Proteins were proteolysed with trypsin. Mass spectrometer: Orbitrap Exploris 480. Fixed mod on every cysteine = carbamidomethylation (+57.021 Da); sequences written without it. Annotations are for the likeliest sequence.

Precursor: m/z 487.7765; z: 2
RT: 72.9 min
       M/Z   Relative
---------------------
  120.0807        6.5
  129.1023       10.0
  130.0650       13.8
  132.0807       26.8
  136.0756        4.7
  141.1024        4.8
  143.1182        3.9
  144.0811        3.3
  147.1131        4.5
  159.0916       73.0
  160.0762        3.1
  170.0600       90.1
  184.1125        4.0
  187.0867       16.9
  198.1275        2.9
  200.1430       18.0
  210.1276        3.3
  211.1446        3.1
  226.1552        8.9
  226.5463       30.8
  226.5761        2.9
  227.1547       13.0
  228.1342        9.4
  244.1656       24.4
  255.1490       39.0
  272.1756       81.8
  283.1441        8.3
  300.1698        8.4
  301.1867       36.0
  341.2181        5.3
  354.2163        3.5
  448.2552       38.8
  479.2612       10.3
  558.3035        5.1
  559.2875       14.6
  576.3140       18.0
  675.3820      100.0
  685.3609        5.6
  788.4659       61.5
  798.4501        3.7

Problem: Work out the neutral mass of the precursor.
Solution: Result 973.538 Da; calc: (m/z − 1.00728) × 2.

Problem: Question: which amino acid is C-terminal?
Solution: K, that is, lysine.

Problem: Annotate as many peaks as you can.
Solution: y1+ = 147.1131, y2+ = 244.1656, y3+ = 301.1867, y4+ = 448.2552, y5+ = 576.3140, y6+ = 675.3820, y7+ = 788.4659, b2+ = 300.1698, y1-H2O+ = 129.1023, y2-H2O+ = 226.1552, y5-NH3+ = 559.2875, a2+ = 272.1756, p-NH3++ = 479.2612, int(VQ) = 228.1342, int(IVQ) = 341.2181, imm(F) = 120.0807, imm(W) = 159.0916

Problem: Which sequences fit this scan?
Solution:
1) WIVQFGPK [99%]

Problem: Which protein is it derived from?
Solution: ATP synthase subunit a (atpB, A0ABX5QTW2), residues 47 to 54.

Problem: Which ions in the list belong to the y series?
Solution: y1, y2, y3, y4, y5, y6 and y7.